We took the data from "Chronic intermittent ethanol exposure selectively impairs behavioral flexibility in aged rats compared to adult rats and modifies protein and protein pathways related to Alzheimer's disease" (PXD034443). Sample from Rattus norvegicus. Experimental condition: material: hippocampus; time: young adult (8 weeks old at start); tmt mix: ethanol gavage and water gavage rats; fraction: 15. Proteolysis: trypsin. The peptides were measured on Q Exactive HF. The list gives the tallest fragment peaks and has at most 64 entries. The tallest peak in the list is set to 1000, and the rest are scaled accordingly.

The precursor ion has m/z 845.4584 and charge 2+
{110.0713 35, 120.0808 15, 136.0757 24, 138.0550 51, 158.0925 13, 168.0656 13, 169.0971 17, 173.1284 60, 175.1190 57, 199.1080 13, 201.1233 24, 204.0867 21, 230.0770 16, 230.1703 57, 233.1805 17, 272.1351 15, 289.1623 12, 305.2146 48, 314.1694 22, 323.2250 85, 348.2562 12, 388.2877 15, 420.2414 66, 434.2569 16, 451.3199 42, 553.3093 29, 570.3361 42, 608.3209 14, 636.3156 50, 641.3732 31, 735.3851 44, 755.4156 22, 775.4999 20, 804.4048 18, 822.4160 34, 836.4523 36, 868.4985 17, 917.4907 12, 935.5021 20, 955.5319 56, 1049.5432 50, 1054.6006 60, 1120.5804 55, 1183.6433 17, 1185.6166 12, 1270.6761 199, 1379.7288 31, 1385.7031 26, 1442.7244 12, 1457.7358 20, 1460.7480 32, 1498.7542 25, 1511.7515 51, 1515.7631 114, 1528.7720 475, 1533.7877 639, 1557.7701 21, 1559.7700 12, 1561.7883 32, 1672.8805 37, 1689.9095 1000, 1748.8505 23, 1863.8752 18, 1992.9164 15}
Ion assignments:
175.1190  y1
289.1623  y2
570.3361  y5
641.3732  y6
755.4156  y7
868.4985  y8
955.5319  y9
1054.6006  y10
1183.6433  y11
1270.6761  y12
420.2414  b1
636.3156  b3
735.3851  b4
822.4160  b5
935.5021  b6
1049.5432  b7
1120.5804  b8
158.0925  y1-17
272.1351  y2-17
553.3093  y5-17
804.4048  b5-18
917.4907  b6-18
608.3209  a3
836.4523  parent-18(2+)
1689.9095  parent
305.2146  intact tag
Potential peptides:
- [TMTpro]-DSEVSLNAPAINR (0.99)
Modified residues: a TMTpro tag on the N-terminus
Intensity explained: 48%
Bonds covered: 10 of 12
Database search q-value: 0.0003
Protein match: NHS-like 1 (Nhsl1, A0A8I6ASC1)
Position in protein: 571-583
Taxon: Rattus norvegicus